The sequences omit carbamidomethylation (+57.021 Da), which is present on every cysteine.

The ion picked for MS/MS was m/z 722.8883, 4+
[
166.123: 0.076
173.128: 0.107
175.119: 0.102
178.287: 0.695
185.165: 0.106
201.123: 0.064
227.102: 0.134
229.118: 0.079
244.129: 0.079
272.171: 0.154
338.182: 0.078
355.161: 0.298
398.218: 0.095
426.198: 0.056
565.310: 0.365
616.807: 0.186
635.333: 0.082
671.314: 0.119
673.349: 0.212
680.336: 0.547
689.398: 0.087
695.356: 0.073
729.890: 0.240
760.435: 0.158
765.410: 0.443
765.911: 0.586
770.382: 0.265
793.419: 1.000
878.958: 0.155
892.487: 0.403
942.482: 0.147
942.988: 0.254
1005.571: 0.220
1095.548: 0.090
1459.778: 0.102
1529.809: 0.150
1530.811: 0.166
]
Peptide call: LFHSDAVPIDHLIAPEQLVIDNIYR (0.99)
Calculated monoisotopic mass: 2887.5232 Da
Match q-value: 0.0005
Source protein: Trk system potassium uptake protein TrkA (trkA, P0AGJ0)
Location: 111-135
Fragment assignments:
[
166.123: 0.076 [?]
173.128: 0.107 [?]
175.119: 0.102 [y1]
178.287: 0.695 [?]
185.165: 0.106 [?]
201.123: 0.064 [internal ID-CO]
227.102: 0.134 [internal PE]
229.118: 0.079 [internal ID]
244.129: 0.079 [?]
272.171: 0.154 [?]
338.182: 0.078 [y2]
355.161: 0.298 [internal PEQ]
398.218: 0.095 [b3]
426.198: 0.056 [internal APEQ]
565.310: 0.365 [y4]
616.807: 0.186 [b11++]
635.333: 0.082 [?]
671.314: 0.119 [b6]
673.349: 0.212 [b12++]
680.336: 0.547 [y5]
689.398: 0.087 [internal PIDHLI]
695.356: 0.073 [?]
729.890: 0.240 [b13++]
760.435: 0.158 [?]
765.410: 0.443 [b14++]
765.911: 0.586 [b14++ M+1]
770.382: 0.265 [b7]
793.419: 1.000 [y6]
878.958: 0.155 [?]
892.487: 0.403 [y7]
942.482: 0.147 [b17++]
942.988: 0.254 [b17++ M+1]
1005.571: 0.220 [y8]
1095.548: 0.090 [b10]
1459.778: 0.102 [?]
1529.809: 0.150 [b14]
1530.811: 0.166 [b14 M+1]
]

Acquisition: organism=Escherichia coli. Sample conditions: run type: fraction series; strain: K12; material: affinity pull-down eluate from cell lysate; genotype: SPA-tagged yacL; treatment: anti-FLAG pull-down, bait YacL; extract: sulfo-SDA crosslinked tryptic peptides, peptide size exclusion fraction; fraction: SEC fraction 06. Digestion was done with trypsin. Data acquired on Orbitrap Fusion Lumos.